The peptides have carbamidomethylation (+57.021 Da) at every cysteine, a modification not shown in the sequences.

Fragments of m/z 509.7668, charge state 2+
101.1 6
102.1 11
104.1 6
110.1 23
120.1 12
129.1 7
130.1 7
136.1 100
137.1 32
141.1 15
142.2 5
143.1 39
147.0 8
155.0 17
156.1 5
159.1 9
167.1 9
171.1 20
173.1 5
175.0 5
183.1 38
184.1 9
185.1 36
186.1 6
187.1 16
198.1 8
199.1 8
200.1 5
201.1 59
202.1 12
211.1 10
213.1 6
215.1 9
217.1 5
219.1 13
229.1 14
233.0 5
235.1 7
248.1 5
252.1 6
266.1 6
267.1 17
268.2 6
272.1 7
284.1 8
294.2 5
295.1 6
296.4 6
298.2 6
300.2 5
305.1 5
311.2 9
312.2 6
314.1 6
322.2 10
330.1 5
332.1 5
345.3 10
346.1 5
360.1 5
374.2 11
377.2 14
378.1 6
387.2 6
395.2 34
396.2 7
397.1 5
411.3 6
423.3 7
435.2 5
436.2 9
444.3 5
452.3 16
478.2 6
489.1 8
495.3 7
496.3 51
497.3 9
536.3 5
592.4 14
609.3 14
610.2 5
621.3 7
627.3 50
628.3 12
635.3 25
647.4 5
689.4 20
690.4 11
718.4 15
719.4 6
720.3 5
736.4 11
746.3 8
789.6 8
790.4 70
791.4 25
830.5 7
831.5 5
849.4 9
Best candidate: EVYMTPLR(+10)
ID confidence: 99%
Other contenders: -
PTMs: a heavy SILAC label on R8; Monoisotopic mass: 1017.5193 Da; Intensity explained: 42%; Backbone bonds with an ion: 6 of 7; From protein: Condensin complex subunit 3 (NCAPG, Q9BPX3); Residues: 927-934; Precursor neutral mass: 1017.519 Da; Order not fixed by the main ion series: E1-V2
Peak annotations:
- 102.1: a1
- 104.1: imm. M
- 136.1: imm. Y
- 167.1: y1-H2O
- 185.1: y1
- 201.1: a2
- 211.1: b2-H2O
- 229.1: b2
- 298.2: y2
- 374.2: b3-H2O
- 377.2: y3-H2O
- 395.2: y3
- 396.2: y3 iso1
- 478.2: y4-H2O
- 496.3: y4
- 497.3: y4 iso1
- 609.3: y5-H2O
- 627.3: y5
- 628.3: y5 iso1
- 790.4: y6
- 791.4: y6 iso1

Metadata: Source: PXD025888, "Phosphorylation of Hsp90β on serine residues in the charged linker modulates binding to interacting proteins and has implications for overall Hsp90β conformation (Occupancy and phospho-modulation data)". The material is from Homo sapiens. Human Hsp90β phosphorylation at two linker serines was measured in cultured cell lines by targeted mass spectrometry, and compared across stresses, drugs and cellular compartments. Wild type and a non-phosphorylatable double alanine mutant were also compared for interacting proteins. The experiment used Orbitrap Fusion as its mass spectrometer. Fragments were measured at unit resolution, so match them within 0.5 m/z.